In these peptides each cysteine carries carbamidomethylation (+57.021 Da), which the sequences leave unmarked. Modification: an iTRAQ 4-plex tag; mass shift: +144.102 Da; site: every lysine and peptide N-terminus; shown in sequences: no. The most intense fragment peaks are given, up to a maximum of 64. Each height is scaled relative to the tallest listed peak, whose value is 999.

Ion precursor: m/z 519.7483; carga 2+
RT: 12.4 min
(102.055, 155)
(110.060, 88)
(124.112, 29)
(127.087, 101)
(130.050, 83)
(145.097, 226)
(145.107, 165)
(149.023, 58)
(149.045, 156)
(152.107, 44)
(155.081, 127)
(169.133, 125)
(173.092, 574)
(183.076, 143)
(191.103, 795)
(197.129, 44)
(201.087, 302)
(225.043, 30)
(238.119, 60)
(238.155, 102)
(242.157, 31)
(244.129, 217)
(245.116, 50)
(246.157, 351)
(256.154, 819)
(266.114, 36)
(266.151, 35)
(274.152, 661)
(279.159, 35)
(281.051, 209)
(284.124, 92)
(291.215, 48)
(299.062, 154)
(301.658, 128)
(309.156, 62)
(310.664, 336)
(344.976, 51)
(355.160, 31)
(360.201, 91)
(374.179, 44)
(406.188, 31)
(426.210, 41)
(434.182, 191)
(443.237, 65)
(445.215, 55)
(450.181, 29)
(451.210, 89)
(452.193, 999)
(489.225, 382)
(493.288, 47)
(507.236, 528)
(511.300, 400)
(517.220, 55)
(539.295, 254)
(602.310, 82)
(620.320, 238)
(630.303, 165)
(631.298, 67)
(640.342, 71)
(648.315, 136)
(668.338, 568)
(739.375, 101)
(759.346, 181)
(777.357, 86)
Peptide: ECTIEATA
Certainty: high
Modified residues: only the fixed ones; Chemical formula: C39[13C]3H71N10[15N]O17S; Monoisotopic mass: 1037.4821 Da; Mass error: -0.1 ppm; Matched intensity: 37%; Bonds covered: 5 of 7; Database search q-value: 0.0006; Organism: Homo sapiens
Peak annotations: imm E (102.055) | y2-H2O (173.092) | y2 (191.103) | y3-H2O (244.129) | a1 (246.157) | b1 (274.152) | a2 (406.188) | b2 (434.182) | a3 (507.236) | b3-H2O (517.220) | a4 (620.320) | b4-H2O (630.303) | b4 (648.315) | b5-H2O (759.346) | b5 (777.357)

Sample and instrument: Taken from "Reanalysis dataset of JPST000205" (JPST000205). Sample organism: Homo sapiens. iTRAQ 4-plex labelled peptides from HCT116 clones, SCX fractionation, reversed-phase LC-MS/MS on LTQ Orbitrap Velos with HCD (and CID) fragmentation. Recorded for this sample: strain: HCT116; material: cells; health: colorectal cancer; itraq mix: metastatic clone (116, 117) vs non-metastatic parent clone (114, 115). Protein digestion was performed with trypsin. Spectra were acquired on LTQ Orbitrap Velos.